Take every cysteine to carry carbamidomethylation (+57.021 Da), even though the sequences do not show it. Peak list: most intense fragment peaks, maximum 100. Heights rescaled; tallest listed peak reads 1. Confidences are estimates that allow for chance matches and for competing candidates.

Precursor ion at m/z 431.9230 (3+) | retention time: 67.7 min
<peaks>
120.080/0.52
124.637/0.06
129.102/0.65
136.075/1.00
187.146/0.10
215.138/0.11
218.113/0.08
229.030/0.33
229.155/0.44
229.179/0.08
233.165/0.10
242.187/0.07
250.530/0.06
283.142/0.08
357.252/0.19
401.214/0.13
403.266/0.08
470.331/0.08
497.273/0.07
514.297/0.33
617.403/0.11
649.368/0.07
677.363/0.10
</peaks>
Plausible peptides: {"KQSGLYFIKPL": "confident, 99%"}
Mods: none
Molecular formula: C63H100N14O15
Calculated mass: 1292.7493 Da
Bond coverage: 6 of 10
From protein: Fibrinogen gamma chain (FGG, P02679)
Ion assignments: 120.08 b2-18^2, 136.08 imm Y, 229.16 y2, 242.19 internal-IK, 357.25 y3, 401.21 b4, 470.33 y4, 497.27 b5-17, 514.30 b5, 617.40 y5, 649.37 a6, 677.36 b6

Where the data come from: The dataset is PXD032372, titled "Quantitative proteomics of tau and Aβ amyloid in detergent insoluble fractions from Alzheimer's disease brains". This sample is of Homo sapiens origin. Conditions of this sample: material: frontal cortex; clinical group: Alzheimer's disease. The proteins had been digested by Lys-N. How were the spectra acquired? On Orbitrap Eclipse, using HCD.